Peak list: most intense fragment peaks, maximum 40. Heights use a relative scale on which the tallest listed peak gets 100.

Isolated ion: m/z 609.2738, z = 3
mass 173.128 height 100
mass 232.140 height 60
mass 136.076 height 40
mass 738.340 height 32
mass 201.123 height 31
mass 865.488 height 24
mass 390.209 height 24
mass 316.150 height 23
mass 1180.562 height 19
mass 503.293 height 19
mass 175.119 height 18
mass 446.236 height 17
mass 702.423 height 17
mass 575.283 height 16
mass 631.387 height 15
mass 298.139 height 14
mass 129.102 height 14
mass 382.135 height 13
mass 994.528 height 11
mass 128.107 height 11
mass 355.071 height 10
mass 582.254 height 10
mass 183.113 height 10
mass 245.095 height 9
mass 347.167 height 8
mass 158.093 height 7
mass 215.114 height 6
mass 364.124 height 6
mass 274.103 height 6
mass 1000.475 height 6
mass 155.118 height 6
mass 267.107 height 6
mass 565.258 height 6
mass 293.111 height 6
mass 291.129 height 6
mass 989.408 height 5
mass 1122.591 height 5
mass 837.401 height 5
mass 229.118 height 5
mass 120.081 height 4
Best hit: SIDEHPM(+15.99)YVYEVDGR - 0.99
Formula: C79H116N20O28S; Calculated monoisotopic mass: 1824.7989 Da; Intensity explained: 73%; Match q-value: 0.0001; Observed mass: 1824.800 Da; Cleavage: one end was not made by the enzyme
Peak identities: a2+ 173.13 | y2+ 232.14 | immonium Y 136.08 | y6+ 738.34 | b2+ 201.12 | b3+ 316.15 | y10-CH4SO+ 1180.56 | y1+ 175.12 | y4+ 446.24 | y5+ 575.28 | b3-H2O+ 298.14 | internal DEH 382.14 | b5+ 582.25 | b2-H2O+ 183.11 | internal PM(+15.99) 245.10 | y3+ 347.17 | y1-NH3+ 158.09 | y2-NH3+ 215.11 | internal DEH-H2O 364.12 | y8+ 1000.48 | internal EH 267.11 | internal YE 293.11 | b8+ 989.41 | y7+ 837.40 | internal ID 229.12

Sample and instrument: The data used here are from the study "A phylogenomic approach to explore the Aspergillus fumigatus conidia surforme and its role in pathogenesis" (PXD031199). Trypsin shaving of the conidial surface of four Aspergillus species (A. fumigatus, A. fischeri, A. oerlinghausenensis, A. lentulus) in resting and swollen (4 h germinated) conidia. The aim is to find surface proteins unique to A. fumigatus. Three biological replicates per species. Conditions of this sample: material: conidial surface peptides (trypsin shaving); medium: potato dextrose agar. Protease for the digest: trypsin. Instrument = Q Exactive HF.